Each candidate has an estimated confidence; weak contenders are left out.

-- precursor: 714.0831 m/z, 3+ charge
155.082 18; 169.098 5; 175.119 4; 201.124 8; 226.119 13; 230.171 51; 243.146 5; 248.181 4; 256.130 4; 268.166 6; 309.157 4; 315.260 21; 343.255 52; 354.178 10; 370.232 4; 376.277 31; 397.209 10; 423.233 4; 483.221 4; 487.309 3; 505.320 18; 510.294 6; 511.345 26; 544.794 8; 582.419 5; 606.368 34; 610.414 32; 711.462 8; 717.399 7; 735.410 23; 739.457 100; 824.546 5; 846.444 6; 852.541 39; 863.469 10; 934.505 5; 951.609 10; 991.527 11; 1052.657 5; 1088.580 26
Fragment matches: 376.277 y1 +K[+229.1629] | 505.320 y2 +E | 606.368 y3 +T | 735.410 y4 +E | 863.469 y5 +Q | 934.505 y6 +A | 991.527 y7 +G | 1088.580 y8 +P | 544.794 y8 2+ | 343.255 b1 +[+229.1629]-I | 511.345 b3 +PA | 610.414 b4 +V | 739.457 b5 +E | 852.541 b6 +L | 951.609 b7 +V | 1052.657 b8 +T | 487.309 y2-H2O | 717.399 y4-H2O | 846.444 y5-NH3 | 423.233 y5-H2O 2+ | 315.260 a1 | 582.419 a4 | 711.462 a5 | 824.546 a6 | 155.082 PG internal | 169.098 PA internal | 201.124 VT internal | 226.119 PGA internal | 256.130 TPG internal | 268.166 PAV internal | 354.178 PGAQ internal | 397.209 PAVE internal | 483.221 PGAQE internal | 510.294 PAVEL internal | 230.171 whole tag
Best match: [+229.1629]-IPAVELVTPGAQETEK[+229.1629]
Confidence: very strong
Competing matches: none found
Chemical formula: C90[13C]8H164N20[15N]2O30
Precursor error: +3.8 ppm
Matched intensity: 97%
Backbone bonds with an ion: 14 of 15
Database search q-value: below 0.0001
Protein's organism: Mus musculus
Observed mass: 2139.227 Da
Order taken from the database: P2-A3

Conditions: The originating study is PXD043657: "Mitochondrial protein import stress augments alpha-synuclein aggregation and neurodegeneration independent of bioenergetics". Sample organism: Mus musculus. The sample: material: spinal cord, Triton X-100 insoluble fraction; extract: 0.5% Triton X-100 insoluble fraction. The protease used was trypsin. Note that the instrument was Orbitrap Fusion Lumos.